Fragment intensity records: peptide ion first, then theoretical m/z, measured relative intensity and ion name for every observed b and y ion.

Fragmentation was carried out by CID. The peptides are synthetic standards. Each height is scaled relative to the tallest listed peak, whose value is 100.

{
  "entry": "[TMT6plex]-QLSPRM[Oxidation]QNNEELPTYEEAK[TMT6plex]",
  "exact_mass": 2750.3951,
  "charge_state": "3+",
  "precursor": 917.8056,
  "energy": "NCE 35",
  "peaks": [[358.229, 1, "b1"], [376.276, 10, "y1"], [447.313, 6, "y2"], [471.313, 1, "b2"], [533.785, 4, "y7++"], [558.345, 3, "b3"], [576.355, 6, "y3"], [600.821, 3, "b8++"], [705.398, 6, "y4"], [722.364, 3, "b10++"], [786.885, 16, "b11++"], [811.499, 14, "b5"], [833.412, 1, "y12++"], [843.428, 22, "b12++"], [868.461, 17, "y5"], [891.954, 7, "b13++"], [897.441, 100, "y13++"], [942.478, 1, "b14++"], [969.509, 3, "y6"], [970.959, 1, "y14++"], [1066.562, 19, "y7"], [1088.531, 4, "b16++"], [1097.536, 3, "y16++"], [1141.052, 3, "y17++"], [1153.052, 1, "b17++"], [1179.646, 6, "y8"], [1188.571, 4, "b18++"], [1197.594, 1, "y18++"], [1308.688, 1, "y9"]]
}

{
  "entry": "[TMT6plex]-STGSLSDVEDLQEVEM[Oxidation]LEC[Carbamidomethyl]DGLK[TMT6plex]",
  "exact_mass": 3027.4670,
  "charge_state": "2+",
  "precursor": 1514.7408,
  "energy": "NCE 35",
  "peaks": [[475.271, 3, "b3"], [546.381, 72, "y3"], [562.303, 10, "b4"], [661.408, 6, "y4"], [675.387, 14, "b5"], [762.419, 7, "b6"], [821.439, 25, "y5"], [877.446, 79, "b7"], [950.481, 16, "y6"], [976.515, 15, "b8"], [1026.987, 2, "y15++"], [1063.566, 20, "y7"], [1076.521, 2, "y16++"], [1105.557, 28, "b9"], [1134.035, 2, "y17++"], [1177.551, 3, "y18++"], [1210.601, 13, "y8"], [1220.584, 100, "b10"], [1234.093, 4, "y19++"], [1277.609, 4, "y20++"], [1306.120, 2, "y21++"], [1333.668, 24, "b11"], [1339.644, 23, "y9"], [1356.643, 6, "y22++"], [1438.712, 16, "y10"], [1461.727, 100, "b12"], [1567.755, 10, "y11"], [1590.770, 36, "b13"], [1689.838, 26, "b14"], [1695.813, 5, "y12"], [1808.897, 35, "y13"], [1818.881, 22, "b15"], [1923.924, 11, "y14"], [1965.916, 7, "b16"]]
}

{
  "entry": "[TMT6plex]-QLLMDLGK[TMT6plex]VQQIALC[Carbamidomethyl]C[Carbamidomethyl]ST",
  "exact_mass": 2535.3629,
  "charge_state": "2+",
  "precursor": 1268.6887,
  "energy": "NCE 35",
  "peaks": [[358.229, 3, "b1"], [471.313, 9, "b2"], [527.159, 5, "y4"], [584.397, 15, "b3"], [640.243, 2, "y5"], [711.280, 3, "y6"], [715.437, 12, "b4"], [728.952, 7, "b9++"], [792.981, 11, "b10++"], [824.364, 2, "y7"], [830.464, 61, "b5"], [857.010, 63, "b11++"], [913.552, 72, "b12++"], [943.548, 13, "b6"], [949.071, 100, "b13++"], [952.423, 3, "y8"], [1000.570, 7, "b7"], [1005.613, 62, "b14++"], [1080.481, 5, "y9"], [1085.628, 27, "b15++"], [1165.644, 15, "b16++"], [1179.550, 3, "y10"], [1209.160, 20, "b17++"], [1357.828, 20, "b8"], [1456.896, 23, "b9"], [1536.807, 4, "y11"], [1584.955, 15, "b10"], [1593.829, 12, "y12"], [1706.913, 28, "y13"], [1713.013, 11, "b11"], [1821.940, 6, "y14"], [1826.097, 13, "b12"], [1897.135, 8, "b13"], [1952.980, 4, "y15"]]
}